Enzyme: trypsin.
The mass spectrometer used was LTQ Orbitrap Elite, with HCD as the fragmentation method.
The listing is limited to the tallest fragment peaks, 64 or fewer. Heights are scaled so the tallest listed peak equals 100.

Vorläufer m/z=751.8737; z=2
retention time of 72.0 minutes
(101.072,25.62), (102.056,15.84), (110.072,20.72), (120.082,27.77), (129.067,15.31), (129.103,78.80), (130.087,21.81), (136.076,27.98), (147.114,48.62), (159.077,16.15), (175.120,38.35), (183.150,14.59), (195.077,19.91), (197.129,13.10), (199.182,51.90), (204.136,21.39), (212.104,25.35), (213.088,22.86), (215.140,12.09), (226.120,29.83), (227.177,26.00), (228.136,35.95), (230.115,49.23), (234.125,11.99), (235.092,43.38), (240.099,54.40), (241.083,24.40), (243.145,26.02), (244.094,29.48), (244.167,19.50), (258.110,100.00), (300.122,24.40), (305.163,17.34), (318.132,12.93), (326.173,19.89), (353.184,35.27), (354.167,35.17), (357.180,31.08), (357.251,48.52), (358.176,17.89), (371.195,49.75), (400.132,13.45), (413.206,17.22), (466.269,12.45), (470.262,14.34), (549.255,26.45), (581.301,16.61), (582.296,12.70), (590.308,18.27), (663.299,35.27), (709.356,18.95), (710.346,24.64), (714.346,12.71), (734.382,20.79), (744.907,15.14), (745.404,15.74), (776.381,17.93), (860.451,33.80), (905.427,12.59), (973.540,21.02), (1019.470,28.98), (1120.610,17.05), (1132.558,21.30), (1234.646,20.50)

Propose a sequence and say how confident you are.
QEILNEINKDATD
Assignment confidence: 0.99

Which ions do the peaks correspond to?
101.072 [a1], 102.056 [imm. E], 230.115 [a2], 235.092 [y2], 240.099 [b2-H2O], 241.083 [b2-NH3], 258.110 [b2], 353.184 [b3-H2O], 354.167 [b3-NH3], 357.180 [internal LNE], 358.176 [internal NKD], 371.195 [b3], 466.269 [b4-H2O], 470.262 [internal EILN], 549.255 [y5], 581.301 [b5-NH3], 590.308 [b10-H2O++], 663.299 [y6], 709.356 [b6-H2O], 710.346 [b6-NH3], 776.381 [y7], 905.427 [y8], 1019.470 [y9], 1132.558 [y10]

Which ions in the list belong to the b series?
b2 and b3.

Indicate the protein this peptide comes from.
Mmc1 C-terminal domain-containing protein (CAALFM_C200590WA, A0A1D8PG47), residues 514 to 526.